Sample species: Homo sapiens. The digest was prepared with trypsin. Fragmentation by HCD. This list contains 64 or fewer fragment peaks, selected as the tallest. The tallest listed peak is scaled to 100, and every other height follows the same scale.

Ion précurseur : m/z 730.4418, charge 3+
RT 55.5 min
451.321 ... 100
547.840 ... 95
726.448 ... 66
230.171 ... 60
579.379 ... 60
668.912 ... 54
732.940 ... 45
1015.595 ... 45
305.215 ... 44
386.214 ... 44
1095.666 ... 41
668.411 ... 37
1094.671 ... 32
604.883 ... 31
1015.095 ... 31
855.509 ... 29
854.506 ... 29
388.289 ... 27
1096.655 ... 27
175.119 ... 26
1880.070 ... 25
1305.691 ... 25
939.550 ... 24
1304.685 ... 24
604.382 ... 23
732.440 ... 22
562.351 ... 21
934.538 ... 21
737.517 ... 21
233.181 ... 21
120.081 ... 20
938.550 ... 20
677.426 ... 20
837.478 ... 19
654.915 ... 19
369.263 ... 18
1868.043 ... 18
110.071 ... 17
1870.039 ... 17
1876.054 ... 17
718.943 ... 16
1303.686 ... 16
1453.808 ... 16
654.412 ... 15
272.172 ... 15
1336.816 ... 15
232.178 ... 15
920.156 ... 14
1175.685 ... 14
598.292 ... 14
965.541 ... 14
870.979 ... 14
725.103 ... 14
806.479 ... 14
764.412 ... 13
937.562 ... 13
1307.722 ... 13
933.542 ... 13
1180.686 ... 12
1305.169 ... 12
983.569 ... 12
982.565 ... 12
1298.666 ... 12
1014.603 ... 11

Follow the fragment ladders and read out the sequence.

The neutral mass is 2188.304 Da for the 3+ precursor at m/z 730.4418.

Take water plus a proton (19.018) as the start and read the y series from the C-terminus:
y1 451.321: +432.303 = K(+304.21)
y2 579.379: +128.058 = Q
y3 726.448: +147.069 = F
y4 854.506: +128.058 = Q
y5 982.565: +128.059 = Q
From: last y ion; to: whole peptide (MH+); difference: 1206.75 = residues left unassigned

The b ions, taken from the N-terminus, build up from a proton (1.007):
b1 737.517: +736.510 = K(+304.21) with the terminal +304.21
b 1094.671: +357.154 = residues left unassigned

b 1094.671 plus y 982.565 differs from the neutral mass plus two protons by 113.08 = L/I

Combined: [TMTpro]-K[TMTpro][gap 357.154]LQQFQK[TMTpro]. These steps give only the mass of each gap. Each L may be isoleucine.

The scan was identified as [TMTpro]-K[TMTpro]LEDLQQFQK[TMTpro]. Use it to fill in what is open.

LED weighs 357.154, for the gap of 357.154.
Calculated mass 2188.304 Da; observed 2188.304 Da.

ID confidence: firm
Identified fragments: {"y1": 451.321, "y2": 579.379, "y3": 726.448, "y4": 854.506, "y5": 982.565, "b1": 737.517, "b1^2+": 369.263, "b4": 1094.671, "b4^2+": 547.840, "b5^2+": 604.382, "b6^2+": 668.411, "b7^2+": 732.440, "y2-NH3": 562.351, "y4-NH3": 837.478, "y5-NH3": 965.541, "imm(F)": 120.081, "cleaved tag": 305.215, "b5^2+ 13C": 604.883, "b6^2+ 13C": 668.912, "y4 13C": 855.509, "y5 13C": 983.569, "b4 13C": 1095.666}